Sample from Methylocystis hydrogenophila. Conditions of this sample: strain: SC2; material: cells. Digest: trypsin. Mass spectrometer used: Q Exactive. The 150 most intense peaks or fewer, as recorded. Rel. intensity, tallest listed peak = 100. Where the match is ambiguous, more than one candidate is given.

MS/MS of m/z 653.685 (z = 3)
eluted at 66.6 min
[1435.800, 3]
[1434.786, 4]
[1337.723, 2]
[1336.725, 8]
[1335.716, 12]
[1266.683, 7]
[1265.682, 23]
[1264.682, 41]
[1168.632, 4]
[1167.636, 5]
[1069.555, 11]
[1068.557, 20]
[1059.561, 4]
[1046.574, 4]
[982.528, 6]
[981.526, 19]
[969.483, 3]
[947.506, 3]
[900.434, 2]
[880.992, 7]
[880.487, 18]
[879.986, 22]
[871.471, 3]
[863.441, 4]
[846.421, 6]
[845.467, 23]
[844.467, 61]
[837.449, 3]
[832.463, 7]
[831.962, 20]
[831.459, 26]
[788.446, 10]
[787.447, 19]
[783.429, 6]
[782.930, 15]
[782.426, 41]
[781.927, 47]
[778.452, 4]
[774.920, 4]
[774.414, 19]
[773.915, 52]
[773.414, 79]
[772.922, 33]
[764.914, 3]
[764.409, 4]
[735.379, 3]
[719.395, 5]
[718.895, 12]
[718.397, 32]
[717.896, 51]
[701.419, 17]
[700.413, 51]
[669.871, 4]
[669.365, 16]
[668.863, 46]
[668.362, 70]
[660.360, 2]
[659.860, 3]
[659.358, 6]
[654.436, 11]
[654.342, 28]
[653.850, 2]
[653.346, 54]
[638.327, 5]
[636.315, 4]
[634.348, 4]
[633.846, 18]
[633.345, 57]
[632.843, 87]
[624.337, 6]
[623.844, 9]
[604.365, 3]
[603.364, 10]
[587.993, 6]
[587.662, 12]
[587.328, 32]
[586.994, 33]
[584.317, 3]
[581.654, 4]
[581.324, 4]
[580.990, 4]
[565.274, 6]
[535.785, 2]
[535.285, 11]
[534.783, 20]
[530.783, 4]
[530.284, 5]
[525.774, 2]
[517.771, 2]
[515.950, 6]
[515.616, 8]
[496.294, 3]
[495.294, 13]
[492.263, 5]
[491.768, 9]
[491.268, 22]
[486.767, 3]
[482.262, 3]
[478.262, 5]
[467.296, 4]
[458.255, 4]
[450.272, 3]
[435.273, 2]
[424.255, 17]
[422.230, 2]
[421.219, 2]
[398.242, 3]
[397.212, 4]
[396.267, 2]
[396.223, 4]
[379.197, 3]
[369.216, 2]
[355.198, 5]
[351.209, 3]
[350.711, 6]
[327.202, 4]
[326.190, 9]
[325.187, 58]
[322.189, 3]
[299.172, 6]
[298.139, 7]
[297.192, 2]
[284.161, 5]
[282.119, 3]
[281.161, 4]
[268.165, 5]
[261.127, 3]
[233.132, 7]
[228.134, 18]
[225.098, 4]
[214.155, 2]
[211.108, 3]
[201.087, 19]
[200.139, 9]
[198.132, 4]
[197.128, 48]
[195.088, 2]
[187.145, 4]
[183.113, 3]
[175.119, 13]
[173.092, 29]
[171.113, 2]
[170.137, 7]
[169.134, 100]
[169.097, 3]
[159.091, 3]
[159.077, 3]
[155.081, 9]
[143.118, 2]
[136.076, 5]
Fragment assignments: 143.118 = int. VA-CO, 169.097 = int. AP, 169.134 = int. PV-CO, 170.137 = int. PV-CO M+1, 171.113 = int. VA, 173.092 = a_2, 175.119 = y_1, 195.088 = int. HG, 197.128 = int. PV, 198.132 = int. PV M+1, 200.139 = int. VQ-CO, 201.087 = b_2, 225.098 = int. SH, 228.134 = int. VQ, 268.165 = int. VAP, 282.119 = int. SHG, 284.161 = int. PVS, 298.139 = b_3, 299.172 = int. QVA, 322.189 = y_2, 325.187 = int. PVQ, 326.190 = int. PVQ M+1, 327.202 = int. VQV, 350.711 = y_6 2+, 351.209 = y_6 2+ M+1, 355.198 = int. APVS, 369.216 = a_4, 379.197 = b_4-H2O, 396.223 = int. QVAP, 397.212 = b_4, 398.242 = int. VQVA, 421.219 = int. PVSH, 424.255 = int. PVQV, 435.273 = y_3, 482.262 = y_9-H2O 2+, 491.268 = y_9 2+, 491.768 = y_9 2+ M+1, 495.294 = int. PVQVA, 496.294 = int. PVQVA M+1, 525.774 = y_10-H2O 2+, 534.783 = y_10 2+, 535.285 = y_10 2+ M+1, 535.785 = y_10 2+ M+2, 565.274 = int. PVSHGS, 584.317 = y_11 2+, 586.994 = y_17 3+, 587.328 = y_17 3+ M+1, 587.662 = y_17 3+ M+2, 587.993 = y_17 3+ M+3, 603.364 = y_5, 604.365 = y_5 M+1, 623.844 = y_12-H2O 2+, 624.337 = b_6, 632.843 = y_12 2+, 633.345 = y_12 2+ M+1, 633.846 = y_12 2+ M+2, 634.348 = y_12 2+ M+3, 659.358 = y_13-H2O 2+, 659.860 = y_13-H2O 2+ M+1, 660.360 = y_13-H2O 2+ M+2, 668.362 = y_13 2+, 668.863 = y_13 2+ M+1, 669.365 = y_13 2+ M+2, 669.871 = y_13 2+ M+3, 700.413 = y_6, 701.419 = y_6 M+1, 717.896 = y_14 2+, 718.397 = y_14 2+ M+1, 718.895 = y_14 2+ M+2, 719.395 = y_14 2+ M+3, 772.922 = y_15-H2O 2+, 773.414 = y_15-NH3 2+, 773.915 = y_15-NH3 2+ M+1, 774.414 = y_15-NH3 2+ M+2, 774.920 = y_15-NH3 2+ M+3, 781.927 = y_15 2+, 782.426 = y_15 2+ M+1, 782.930 = y_15 2+ M+2, 783.429 = y_15 2+ M+3, 787.447 = y_7, 788.446 = y_7 M+1, 831.459 = y_16 2+, 831.962 = y_16 2+ M+1, 832.463 = y_16 2+ M+2, 844.467 = y_8, 845.467 = y_8 M+1, 871.471 = y_17-NH3 2+, 879.986 = y_17 2+, 880.487 = y_17 2+ M+1, 880.992 = y_17 2+ M+2, 981.526 = y_9, 982.528 = y_9 M+1, 1068.557 = y_10, 1069.555 = y_10 M+1, 1167.636 = y_11, 1168.632 = y_11 M+1, 1264.682 = y_12, 1265.682 = y_12 M+1, 1266.683 = y_12 M+2, 1335.716 = y_13, 1336.725 = y_13 M+1, 1337.723 = y_13 M+2, 1434.786 = y_14, 1435.800 = y_14 M+1
Sequence: AEPVQVAPVSHGSPPALFR
P(correct): 0.99
Formula: C89H139N25O25
Share of listed intensity explained: 87%
Cleavages seen: 16 of 18
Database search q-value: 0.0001
Source protein: TldD/PmbA family protein (EHO51_03080, A0A3G8M3W2)
Protein positions: 483-501
Neutral mass: 1958.033 Da
Order taken from the database: A1-E2, P15-A16